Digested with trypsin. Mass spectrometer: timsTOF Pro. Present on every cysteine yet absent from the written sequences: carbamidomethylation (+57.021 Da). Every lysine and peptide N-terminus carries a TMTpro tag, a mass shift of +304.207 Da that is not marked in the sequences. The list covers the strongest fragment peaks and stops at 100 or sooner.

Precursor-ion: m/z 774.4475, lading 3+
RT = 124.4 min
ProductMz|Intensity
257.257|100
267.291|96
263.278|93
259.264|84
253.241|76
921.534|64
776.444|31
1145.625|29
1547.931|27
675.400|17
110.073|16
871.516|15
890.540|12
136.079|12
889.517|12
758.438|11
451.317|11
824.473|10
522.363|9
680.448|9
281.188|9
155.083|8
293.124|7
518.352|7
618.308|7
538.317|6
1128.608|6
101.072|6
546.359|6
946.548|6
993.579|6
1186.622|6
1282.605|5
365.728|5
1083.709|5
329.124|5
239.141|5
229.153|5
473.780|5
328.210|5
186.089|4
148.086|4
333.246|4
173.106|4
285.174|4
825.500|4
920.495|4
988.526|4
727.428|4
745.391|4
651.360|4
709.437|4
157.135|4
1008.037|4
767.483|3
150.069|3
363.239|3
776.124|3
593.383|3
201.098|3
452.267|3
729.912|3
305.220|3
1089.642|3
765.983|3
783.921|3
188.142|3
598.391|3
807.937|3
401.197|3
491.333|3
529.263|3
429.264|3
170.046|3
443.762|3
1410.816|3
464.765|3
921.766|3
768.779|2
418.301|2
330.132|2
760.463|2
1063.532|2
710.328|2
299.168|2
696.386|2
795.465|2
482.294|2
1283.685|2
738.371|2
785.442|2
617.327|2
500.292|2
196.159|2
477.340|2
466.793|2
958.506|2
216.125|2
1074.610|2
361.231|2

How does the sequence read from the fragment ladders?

Precursor record: m/z 774.4475 | charge 3+ | neutral mass 2320.321 Da.

Series: y; read from: C-terminus; start: water plus a proton (19.018):
y1 451.317: +432.299 = K(+304.21)
y2 522.363: +71.046 = A
y3 593.383: +71.020 = A
y 824.473: +231.090 = a gap (residues unknown)
y 921.534: +97.061 = P
MH+ exceeds the last y ion by 1399.79, corresponding to a gap (residues unknown)

Reading the b ions from the N-terminus, with a proton (1.007) as the start:
b1 418.301: +417.294 = L/I with the terminal +304.21
b2 546.359: +128.058 = Q
b3 675.400: +129.041 = E
b4 776.444: +101.044 = T
b5 889.517: +113.073 = L/I
b6 946.548: +57.031 = G
b7 1074.610: +128.062 = Q

b 1074.610 plus y 921.534 differs from the neutral mass plus two protons by 326.19 = a gap (residues unknown)

These steps get as far as LQETLGQ[gap 326.19]P[gap 231.090]AAK, leaving the gaps open. L stands for leucine or isoleucine, which have the same mass.

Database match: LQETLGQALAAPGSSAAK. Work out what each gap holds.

326.19 Da is ALAA, whose residues add up to 326.195.
231.090 Da is GSS, whose residues add up to 231.086.
Calculated mass 2320.325 Da; observed 2320.321 Da.

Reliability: almost certain
Fragment ions: 101.072: Imm-Q, 299.168: internal-LGQ, 418.301: b1, 451.317: y1, 452.267: y7-H2O^2, 518.352: a2, 522.363: y2, 546.359: b2, 593.383: y3, 675.400: b3, 758.438: b4-H2O, 768.779: p-NH3^3, 776.444: b4, 824.473: y6, 871.516: b5-H2O, 889.517: b5, 921.534: y7, 946.548: b6, 1074.610: b7, 1128.608: b8-NH3